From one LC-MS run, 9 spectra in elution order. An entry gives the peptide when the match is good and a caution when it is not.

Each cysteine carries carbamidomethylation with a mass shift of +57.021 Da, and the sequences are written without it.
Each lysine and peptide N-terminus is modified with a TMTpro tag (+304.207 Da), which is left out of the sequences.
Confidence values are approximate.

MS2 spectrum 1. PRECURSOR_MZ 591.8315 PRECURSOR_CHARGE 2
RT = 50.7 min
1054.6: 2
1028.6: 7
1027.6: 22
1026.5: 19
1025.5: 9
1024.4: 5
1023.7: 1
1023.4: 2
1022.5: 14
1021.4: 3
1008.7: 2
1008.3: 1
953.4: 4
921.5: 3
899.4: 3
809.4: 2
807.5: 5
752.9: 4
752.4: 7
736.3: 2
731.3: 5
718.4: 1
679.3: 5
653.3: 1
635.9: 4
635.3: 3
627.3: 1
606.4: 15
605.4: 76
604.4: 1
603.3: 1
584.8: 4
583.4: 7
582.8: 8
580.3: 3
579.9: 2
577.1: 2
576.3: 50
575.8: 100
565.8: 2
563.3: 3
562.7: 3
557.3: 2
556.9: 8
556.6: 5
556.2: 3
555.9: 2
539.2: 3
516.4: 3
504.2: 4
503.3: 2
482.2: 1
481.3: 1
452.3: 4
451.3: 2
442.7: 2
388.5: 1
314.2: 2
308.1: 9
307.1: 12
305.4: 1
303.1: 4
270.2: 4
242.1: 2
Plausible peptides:
  FQVGANSR - 90%
PTMs: only the fixed ones
Monoisotopic mass: 1181.6478 Da
Share of listed intensity explained: 9%
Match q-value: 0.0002
Explained peaks:
504.2 → y5
731.3 → y7
452.3 → b1
580.3 → b2
679.3 → b3
736.3 → b4
807.5 → b5
921.5 → b6
563.3 → b2-NH3
718.4 → b4-H2O
582.8 → p-H2O^2+

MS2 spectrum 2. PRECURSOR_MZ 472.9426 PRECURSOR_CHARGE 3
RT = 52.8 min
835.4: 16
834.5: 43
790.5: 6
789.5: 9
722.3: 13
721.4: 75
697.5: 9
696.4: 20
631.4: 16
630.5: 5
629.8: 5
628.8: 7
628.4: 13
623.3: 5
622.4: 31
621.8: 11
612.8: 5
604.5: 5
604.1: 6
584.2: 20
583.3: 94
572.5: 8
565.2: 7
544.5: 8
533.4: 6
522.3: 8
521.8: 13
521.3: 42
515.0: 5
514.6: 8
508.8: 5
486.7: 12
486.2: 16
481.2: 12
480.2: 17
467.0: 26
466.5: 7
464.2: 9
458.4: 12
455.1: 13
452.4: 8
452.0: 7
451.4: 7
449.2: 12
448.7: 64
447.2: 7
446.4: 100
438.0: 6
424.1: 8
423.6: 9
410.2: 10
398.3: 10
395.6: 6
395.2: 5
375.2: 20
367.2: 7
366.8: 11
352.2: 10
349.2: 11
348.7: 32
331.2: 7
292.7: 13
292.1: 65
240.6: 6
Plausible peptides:
  TDTVIHASLR - 99%
PTMs: only the fixed ones
Monoisotopic mass: 1415.8057 Da
Share of listed intensity explained: 67%
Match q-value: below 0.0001
Explained peaks:
375.2 → y3
446.4 → y4
583.3 → y5
292.1 → y5^2+
696.4 → y6
348.7 → y6^2+
398.3 → y7^2+
448.7 → y8^2+
521.3 → b2
622.4 → b3
721.4 → b4
834.5 → b5
486.2 → b6^2+
521.8 → b7^2+
621.8 → b9^2+
467.0 → p-H2O^3+
447.2 → y4 isotope
584.2 → y5 isotope
623.3 → b3 isotope
697.5 → y6 isotope
722.3 → b4 isotope
835.4 → b5 isotope

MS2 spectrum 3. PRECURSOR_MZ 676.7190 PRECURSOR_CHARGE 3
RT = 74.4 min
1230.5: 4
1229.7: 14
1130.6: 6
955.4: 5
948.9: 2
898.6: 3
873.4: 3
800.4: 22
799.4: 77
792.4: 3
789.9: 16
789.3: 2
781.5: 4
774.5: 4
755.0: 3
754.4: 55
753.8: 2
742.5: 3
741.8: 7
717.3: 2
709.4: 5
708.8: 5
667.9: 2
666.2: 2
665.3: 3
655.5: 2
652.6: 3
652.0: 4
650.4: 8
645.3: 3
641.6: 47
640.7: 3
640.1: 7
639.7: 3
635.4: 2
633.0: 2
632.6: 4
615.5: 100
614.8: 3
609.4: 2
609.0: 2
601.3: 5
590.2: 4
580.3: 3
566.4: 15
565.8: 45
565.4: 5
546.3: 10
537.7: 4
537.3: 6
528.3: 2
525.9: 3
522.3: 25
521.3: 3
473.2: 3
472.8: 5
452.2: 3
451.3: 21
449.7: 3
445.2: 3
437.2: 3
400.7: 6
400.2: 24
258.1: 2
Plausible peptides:
  ALDGIVAEGVPGVTAQAR - 90%
PTMs: only the fixed ones
Monoisotopic mass: 2027.1336 Da
Share of listed intensity explained: 51%
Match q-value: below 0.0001
Explained peaks:
445.2 → y4
546.3 → y5
645.3 → y6
799.4 → y8
400.2 → y8^2+
898.6 → y9
449.7 → y9^2+
955.4 → y10
774.5 → b5
873.4 → b6
1130.6 → b9
565.8 → b9^2+
1229.7 → b10
615.5 → b10^2+
792.4 → b14^2+
528.3 → y5-H2O
781.5 → y8-H2O
800.4 → y8 isotope
1230.5 → b10 isotope

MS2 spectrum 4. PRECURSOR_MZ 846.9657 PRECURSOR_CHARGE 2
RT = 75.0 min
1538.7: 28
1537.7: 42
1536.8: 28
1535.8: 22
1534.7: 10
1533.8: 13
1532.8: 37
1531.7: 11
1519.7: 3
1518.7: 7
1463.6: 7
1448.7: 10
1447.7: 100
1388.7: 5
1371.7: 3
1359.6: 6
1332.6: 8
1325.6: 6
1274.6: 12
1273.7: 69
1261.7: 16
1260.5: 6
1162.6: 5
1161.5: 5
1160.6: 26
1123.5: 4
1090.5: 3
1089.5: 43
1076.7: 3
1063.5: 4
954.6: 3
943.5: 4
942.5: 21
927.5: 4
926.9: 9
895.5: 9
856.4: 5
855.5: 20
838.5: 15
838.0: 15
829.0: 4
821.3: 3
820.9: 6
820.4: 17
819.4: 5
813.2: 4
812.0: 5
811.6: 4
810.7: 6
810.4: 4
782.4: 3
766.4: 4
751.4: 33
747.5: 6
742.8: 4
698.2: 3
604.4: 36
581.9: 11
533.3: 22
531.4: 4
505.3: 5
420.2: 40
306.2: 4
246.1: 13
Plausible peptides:
  DLAFSPQVVADAR - 99%
PTMs: only the fixed ones
Monoisotopic mass: 1691.9167 Da
Share of listed intensity explained: 62%
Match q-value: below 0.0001
Explained peaks:
246.1 → y2
531.4 → y5
855.5 → y8
942.5 → y9
1089.5 → y10
1160.6 → y11
1273.7 → y12
420.2 → b1
533.3 → b2
604.4 → b3
751.4 → b4
838.5 → b5
1063.5 → b7
1162.6 → b8
1261.7 → b9
1447.7 → b11
1518.7 → b12
820.4 → b5-H2O
505.3 → a2
810.4 → a5
838.0 → p-H2O^2+
856.4 → y8 isotope
943.5 → y9 isotope
1090.5 → y10 isotope
1161.5 → y11 isotope
1274.6 → y12 isotope
1448.7 → b11 isotope
1519.7 → b12 isotope

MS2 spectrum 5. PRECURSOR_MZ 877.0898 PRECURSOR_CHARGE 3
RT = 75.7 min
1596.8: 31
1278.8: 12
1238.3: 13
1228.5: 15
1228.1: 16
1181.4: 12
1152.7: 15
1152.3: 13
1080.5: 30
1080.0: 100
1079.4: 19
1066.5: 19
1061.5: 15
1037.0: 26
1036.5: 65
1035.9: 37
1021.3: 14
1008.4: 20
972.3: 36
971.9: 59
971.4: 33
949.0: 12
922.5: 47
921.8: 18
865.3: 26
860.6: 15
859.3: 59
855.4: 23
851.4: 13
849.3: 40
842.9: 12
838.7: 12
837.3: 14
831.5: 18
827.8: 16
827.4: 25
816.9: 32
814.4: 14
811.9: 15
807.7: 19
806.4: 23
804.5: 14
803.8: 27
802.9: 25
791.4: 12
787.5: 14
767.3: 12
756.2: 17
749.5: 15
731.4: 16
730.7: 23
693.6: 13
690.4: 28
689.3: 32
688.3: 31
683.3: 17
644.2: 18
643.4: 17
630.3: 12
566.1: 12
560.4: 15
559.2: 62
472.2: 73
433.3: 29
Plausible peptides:
  GAPLYDSGPDSLSDYVESPEAR - 90%
PTMs: only the fixed ones
Monoisotopic mass: 2628.2516 Da
Share of listed intensity explained: 36%
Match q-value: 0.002
Explained peaks:
472.2 → y4
559.2 → y5
688.3 → y6
787.5 → y7
1152.3 → y10
433.3 → b2
643.4 → b4
806.4 → b5
1008.4 → b7
683.3 → b11^2+
921.8 → b15^2+
971.9 → b16^2+
1036.5 → b17^2+
1080.0 → b18^2+
1228.1 → b21^2+
831.5 → b14-H2O^2+

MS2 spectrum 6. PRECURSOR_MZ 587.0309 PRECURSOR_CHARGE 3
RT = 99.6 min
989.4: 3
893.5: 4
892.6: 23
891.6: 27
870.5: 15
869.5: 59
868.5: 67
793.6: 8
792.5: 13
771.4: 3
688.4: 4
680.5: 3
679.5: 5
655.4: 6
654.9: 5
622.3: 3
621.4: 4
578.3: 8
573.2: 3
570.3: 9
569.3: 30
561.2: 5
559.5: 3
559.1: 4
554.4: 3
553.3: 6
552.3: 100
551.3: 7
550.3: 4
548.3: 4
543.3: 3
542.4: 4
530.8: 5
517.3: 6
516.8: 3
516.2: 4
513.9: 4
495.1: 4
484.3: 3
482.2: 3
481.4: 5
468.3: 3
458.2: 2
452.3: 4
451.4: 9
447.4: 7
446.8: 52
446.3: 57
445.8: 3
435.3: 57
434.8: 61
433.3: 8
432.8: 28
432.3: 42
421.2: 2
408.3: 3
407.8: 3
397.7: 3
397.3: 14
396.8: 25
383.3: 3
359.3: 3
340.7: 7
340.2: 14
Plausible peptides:
  MKVRAVPGHR - 25%
  something else - 75%
Explained peaks:
792.5 → y7
396.8 → y7^2+
891.6 → y8
446.3 → y8^2+
868.5 → b2
434.8 → b2^2+
432.3 → b6^3+
408.3 → a1
793.6 → y7 isotope

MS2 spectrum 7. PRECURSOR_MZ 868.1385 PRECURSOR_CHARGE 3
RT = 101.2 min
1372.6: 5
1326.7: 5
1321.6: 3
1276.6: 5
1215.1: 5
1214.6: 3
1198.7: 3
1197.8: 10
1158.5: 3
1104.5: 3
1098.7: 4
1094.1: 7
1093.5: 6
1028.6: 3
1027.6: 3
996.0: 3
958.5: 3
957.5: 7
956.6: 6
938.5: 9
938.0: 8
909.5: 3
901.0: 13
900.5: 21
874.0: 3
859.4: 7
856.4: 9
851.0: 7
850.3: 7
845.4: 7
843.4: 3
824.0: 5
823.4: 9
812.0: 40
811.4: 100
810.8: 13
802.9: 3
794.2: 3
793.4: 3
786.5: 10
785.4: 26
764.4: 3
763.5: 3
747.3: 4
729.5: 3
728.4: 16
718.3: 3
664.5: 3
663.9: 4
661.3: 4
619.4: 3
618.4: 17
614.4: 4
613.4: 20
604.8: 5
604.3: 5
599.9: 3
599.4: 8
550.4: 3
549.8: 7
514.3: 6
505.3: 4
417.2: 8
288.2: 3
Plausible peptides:
  SLLPAGIAAVEGDFTAGDPVELR - 99%
PTMs: only the fixed ones
Monoisotopic mass: 2601.3975 Da
Share of listed intensity explained: 39%
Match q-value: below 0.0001
Explained peaks:
288.2 → y2
417.2 → y3
613.4 → y5
728.4 → y6
785.4 → y7
856.4 → y8
957.5 → y9
1104.5 → y10
1276.6 → y12
505.3 → b2
618.4 → b3
843.4 → b6
956.6 → b7
1027.6 → b8
1098.7 → b9
1197.8 → b10
599.4 → b10^2+
1326.7 → b11
663.9 → b11^2+
823.4 → b14^2+
874.0 → b15^2+
938.0 → b17^2+
1093.5 → b20^2+
1214.6 → b22^2+
614.4 → y5 isotope
619.4 → b3 isotope
729.5 → y6 isotope
958.5 → y9 isotope
1198.7 → b10 isotope

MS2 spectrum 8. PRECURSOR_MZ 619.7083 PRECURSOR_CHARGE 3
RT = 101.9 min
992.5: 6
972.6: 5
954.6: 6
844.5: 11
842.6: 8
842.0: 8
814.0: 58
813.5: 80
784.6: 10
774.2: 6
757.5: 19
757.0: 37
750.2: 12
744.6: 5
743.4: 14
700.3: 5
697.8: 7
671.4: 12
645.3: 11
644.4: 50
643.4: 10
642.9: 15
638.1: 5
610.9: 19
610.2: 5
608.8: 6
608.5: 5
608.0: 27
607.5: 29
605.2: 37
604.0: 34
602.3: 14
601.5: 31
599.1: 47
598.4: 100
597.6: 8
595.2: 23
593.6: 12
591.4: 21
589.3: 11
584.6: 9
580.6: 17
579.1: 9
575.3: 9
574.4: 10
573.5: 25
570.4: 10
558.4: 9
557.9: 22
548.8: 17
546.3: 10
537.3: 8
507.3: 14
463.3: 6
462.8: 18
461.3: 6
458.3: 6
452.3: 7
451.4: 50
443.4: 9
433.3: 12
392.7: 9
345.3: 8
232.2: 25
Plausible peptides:
  GVPLLTGATVADILGR - 99%
PTMs: only the fixed ones
Monoisotopic mass: 1856.1056 Da
Share of listed intensity explained: 49%
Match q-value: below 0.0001
Explained peaks:
232.2 → y2
345.3 → y3
573.5 → y5
644.4 → y6
743.4 → y7
844.5 → y8
972.6 → y10
537.3 → y11^2+
461.3 → b2
558.4 → b3
671.4 → b4
784.6 → b5
507.3 → b8^2+
557.9 → b9^2+
607.5 → b10^2+
642.9 → b11^2+
700.3 → b12^2+
757.0 → b13^2+
813.5 → b14^2+
842.0 → b15^2+
954.6 → y10-H2O
548.8 → b9-H2O^2+
598.4 → b10-H2O^2+
433.3 → a2
443.4 → b2-H2O or b6^2+
574.4 → y5 isotope
645.3 → y6 isotope
744.6 → y7 isotope

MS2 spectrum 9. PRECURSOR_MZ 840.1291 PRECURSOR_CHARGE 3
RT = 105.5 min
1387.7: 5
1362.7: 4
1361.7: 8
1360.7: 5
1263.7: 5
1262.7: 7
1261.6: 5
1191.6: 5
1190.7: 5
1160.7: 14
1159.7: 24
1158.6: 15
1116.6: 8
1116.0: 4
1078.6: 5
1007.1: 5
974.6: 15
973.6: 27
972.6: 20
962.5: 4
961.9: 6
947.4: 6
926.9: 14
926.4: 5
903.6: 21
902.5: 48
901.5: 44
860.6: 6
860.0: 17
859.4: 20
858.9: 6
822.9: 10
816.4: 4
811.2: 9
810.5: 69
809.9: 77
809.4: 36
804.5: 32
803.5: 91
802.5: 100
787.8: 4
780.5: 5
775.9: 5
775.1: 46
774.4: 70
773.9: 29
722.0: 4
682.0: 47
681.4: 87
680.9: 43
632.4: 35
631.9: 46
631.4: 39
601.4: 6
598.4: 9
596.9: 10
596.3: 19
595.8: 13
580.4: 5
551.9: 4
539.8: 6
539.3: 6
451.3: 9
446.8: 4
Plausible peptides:
  GGQSGTVADIAVWAVPFGLVGGR - 90%
PTMs: only the fixed ones
Monoisotopic mass: 2517.3664 Da
Share of listed intensity explained: 28%
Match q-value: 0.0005
Explained peaks:
802.5 → y8
901.5 → y9
451.3 → y9^2+
972.6 → y10
1158.6 → y11
962.5 → b8
1190.7 → b10
595.8 → b10^2+
1261.6 → b11
631.4 → b11^2+
1360.7 → b12
680.9 → b12^2+
773.9 → b13^2+
809.4 → b14^2+
859.4 → b15^2+

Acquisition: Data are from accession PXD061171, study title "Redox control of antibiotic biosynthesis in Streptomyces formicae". Taxonomy: Streptomyces formicae. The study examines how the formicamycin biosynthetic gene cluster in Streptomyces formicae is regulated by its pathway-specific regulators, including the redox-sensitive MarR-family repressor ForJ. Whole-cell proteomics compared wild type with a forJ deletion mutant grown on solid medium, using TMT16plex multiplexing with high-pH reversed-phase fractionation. Recorded for this sample: material: whole-cell biomass; medium: SFM agar; time: 5 days growth. Enzyme: trypsin. Measured on Orbitrap Eclipse (CID). The fragment scans are low resolution (about ±0.5 m/z).